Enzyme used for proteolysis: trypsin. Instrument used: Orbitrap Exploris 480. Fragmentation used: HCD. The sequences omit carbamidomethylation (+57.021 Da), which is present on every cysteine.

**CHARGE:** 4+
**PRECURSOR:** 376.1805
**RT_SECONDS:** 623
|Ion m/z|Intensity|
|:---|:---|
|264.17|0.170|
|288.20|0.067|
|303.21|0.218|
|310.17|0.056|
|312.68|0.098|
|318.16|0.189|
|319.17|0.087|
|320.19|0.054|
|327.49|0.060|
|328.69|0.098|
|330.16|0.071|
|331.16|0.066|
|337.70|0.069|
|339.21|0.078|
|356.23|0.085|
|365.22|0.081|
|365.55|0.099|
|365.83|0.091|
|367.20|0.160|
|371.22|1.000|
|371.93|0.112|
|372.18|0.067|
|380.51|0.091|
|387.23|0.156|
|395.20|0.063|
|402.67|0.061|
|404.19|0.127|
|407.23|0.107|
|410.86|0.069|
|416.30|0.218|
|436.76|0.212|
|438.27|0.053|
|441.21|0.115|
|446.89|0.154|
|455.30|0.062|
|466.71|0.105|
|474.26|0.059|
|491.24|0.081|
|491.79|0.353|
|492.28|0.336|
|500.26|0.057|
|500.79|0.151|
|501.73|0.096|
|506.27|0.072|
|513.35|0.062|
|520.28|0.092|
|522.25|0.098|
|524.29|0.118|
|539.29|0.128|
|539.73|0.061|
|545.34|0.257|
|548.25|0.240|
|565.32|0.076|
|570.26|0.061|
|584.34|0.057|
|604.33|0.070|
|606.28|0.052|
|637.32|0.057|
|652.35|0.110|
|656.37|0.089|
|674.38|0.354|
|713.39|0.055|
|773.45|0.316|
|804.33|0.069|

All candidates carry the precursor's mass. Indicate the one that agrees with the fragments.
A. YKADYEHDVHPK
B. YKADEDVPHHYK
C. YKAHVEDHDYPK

C
The matched b and y ions number 4 for A, 5 for B and 12 for C.

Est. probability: 0.98
Ions assigned: 407.23 [y3], 522.25 [y4], 330.16 [y5^2], 501.73 [y8^2], 570.26 [y9^2], 380.51 [y9^3], 404.19 [y10^3], 446.89 [y11^3], 500.26 [b4], 327.49 [b8^3], 548.25 [b9^2], 365.83 [b9^3], 539.73 [b9-NH3^2], 264.17 [a2], 371.93 [parent-NH3^4], 372.18 [parent-NH3^4 isotope]
Looks chimeric with: KQVVEELKR [z=3] - 303.21 [y2], 356.23 [b3], 416.30 [y3], 455.30 [b4], 545.34 [y4], 584.34 [b5], 674.38 [y5], 713.39 [b6], 773.45 [y6]